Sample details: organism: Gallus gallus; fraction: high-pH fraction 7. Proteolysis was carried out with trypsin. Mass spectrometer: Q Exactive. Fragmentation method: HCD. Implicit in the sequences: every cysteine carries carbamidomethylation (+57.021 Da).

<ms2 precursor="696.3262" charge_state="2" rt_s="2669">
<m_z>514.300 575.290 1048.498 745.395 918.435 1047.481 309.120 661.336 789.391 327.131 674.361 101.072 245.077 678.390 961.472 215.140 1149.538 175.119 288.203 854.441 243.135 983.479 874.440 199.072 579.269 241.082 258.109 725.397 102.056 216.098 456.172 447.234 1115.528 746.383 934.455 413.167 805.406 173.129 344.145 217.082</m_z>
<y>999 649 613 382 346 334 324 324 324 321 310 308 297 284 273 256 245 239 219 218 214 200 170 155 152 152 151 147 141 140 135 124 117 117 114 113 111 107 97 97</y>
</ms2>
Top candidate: EDVSSEAVGASGQR
Reliability: confident
PTMs: none | Error: +3.9 ppm | Share of listed intensity explained: 39% | Cleavages seen: 9 of 13 | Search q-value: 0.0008 | Source protein: E3 ubiquitin-protein ligase TRIM33 (TRIM33, F1P5H8) | Location: 235-248 | Neutral mass: 1390.638 Da
Peaks accounted for: 101.07 (imm. Q), 102.06 (a1), 175.12 (y1), 216.10 (internal-GAS), 217.08 (a2), 245.08 (b2), 344.15 (b3), 413.17 (b4-H2O), 447.23 (y4), 575.29 (y6), 674.36 (y7), 745.40 (y8), 874.44 (y9), 961.47 (y10), 1048.50 (y11)